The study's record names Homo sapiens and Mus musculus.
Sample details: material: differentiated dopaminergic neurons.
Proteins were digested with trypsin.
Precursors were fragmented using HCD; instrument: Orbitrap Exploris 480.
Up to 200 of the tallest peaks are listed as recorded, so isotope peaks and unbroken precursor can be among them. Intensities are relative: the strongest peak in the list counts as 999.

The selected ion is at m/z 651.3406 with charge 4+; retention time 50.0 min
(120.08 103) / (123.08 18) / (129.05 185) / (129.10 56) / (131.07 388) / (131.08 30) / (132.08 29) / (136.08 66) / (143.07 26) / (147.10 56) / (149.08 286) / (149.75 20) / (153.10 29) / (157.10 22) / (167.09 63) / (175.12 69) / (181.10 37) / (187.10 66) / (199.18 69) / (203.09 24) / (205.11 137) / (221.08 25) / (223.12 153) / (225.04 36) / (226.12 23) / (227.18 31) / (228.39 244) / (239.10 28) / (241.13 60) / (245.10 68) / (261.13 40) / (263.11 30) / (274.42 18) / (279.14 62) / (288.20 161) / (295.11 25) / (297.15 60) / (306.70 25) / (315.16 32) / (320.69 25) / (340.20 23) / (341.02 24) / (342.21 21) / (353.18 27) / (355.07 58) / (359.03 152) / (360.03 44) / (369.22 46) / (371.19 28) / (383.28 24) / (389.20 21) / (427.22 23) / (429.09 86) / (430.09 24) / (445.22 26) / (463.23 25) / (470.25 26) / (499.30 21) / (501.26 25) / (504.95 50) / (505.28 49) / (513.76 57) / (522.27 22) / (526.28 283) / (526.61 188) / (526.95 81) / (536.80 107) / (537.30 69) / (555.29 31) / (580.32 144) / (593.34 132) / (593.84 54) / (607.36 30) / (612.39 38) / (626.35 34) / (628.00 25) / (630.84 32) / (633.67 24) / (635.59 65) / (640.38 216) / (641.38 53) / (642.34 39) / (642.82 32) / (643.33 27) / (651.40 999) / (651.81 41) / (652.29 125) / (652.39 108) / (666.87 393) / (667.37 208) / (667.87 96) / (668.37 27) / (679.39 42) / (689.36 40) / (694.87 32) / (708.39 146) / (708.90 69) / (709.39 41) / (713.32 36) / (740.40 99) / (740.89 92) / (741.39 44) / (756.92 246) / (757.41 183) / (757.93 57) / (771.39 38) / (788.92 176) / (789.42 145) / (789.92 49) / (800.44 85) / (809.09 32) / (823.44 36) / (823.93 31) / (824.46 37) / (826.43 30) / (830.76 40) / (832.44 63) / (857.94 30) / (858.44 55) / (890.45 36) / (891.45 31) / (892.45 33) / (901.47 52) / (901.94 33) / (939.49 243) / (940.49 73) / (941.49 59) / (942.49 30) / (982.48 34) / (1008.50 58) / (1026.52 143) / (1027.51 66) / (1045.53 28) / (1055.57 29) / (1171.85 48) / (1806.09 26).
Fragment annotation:
y1 +R: 175.12
y2 +I: 288.20
y6: 689.36
y9++ +INR: 536.80
y10++ +I: 593.34
y11++ +F: 666.87
y12++ +M(ox): 740.40
y13++ +P: 788.92
y13+++: 526.28
y14++ +S: 832.44
y14+++: 555.29
b2 +II: 227.18
b3 +R: 383.28
b5 +QE: 640.38
b5++: 320.69
b6++ +P: 369.22
b7 +S: 824.46
b8 +D: 939.49
b8++: 470.25
b9 +S: 1026.52
b9++: 513.76
y9-NH3: 1055.57
y12-CH4SO++: 708.39
y13-CH4SO++: 756.92
y14-CH4SO++: 800.44
y14-H2O++: 823.44
b9-H2O: 1008.50
a2: 199.18
imm(F): 120.08
y13+++ iso1: 526.61
y13+++ iso2: 526.95
y10++ iso1: 593.84
b5 iso1: 641.38
y11++ iso1: 667.37
y11++ iso2: 667.87
y11++ iso3: 668.37
y12-CH4SO++ iso1: 708.90
y12-CH4SO++ iso2: 709.39
y13-CH4SO++ iso1: 757.41
y13++ iso1: 789.42
y13++ iso2: 789.92
b8 iso1: 940.49
First choice: IIRQEPSDSPM(ox)FIINRNTGEIR [high]
Chemical formula: C111H184N34O36S | Monoisotopic mass: 2601.3333 Da | Matched intensity: 42% | Taxon: Homo sapiens | Measured neutral mass: 2601.333 Da | Order not fixed by the main ion series: Q4-E5, I14-R16, N17-E20